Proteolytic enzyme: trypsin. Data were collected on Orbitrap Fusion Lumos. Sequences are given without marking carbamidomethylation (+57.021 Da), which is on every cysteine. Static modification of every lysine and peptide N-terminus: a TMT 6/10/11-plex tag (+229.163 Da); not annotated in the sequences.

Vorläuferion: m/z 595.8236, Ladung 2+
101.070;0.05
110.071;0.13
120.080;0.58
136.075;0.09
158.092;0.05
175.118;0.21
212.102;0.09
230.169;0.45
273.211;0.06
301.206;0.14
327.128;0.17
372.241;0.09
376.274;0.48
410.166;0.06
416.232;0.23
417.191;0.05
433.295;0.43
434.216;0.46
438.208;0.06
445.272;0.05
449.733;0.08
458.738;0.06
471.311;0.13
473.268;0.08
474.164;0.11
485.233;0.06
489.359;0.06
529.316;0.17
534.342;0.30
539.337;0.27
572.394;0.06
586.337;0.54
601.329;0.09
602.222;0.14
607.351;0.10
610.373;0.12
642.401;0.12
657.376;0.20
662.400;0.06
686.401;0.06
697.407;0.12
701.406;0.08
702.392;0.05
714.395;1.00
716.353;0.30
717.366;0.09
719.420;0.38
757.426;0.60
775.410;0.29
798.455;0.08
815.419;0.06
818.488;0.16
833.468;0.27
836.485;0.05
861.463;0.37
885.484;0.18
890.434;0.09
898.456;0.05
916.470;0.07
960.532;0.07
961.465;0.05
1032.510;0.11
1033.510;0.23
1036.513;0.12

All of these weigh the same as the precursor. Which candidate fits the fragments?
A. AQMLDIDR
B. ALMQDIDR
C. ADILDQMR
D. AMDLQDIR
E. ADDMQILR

Candidate C: ADILDQMR.

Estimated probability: 99%
Matched peaks:
b5	757.426
y3	434.216
tag ion	230.169
y6	775.410
b2	416.232
y1	175.118
b6	885.484
b3	529.316
b1	301.206
b4	642.401
y7	890.434
a1	273.211
y1-NH3	158.092
imm(Q)	101.070
y3-NH3	417.191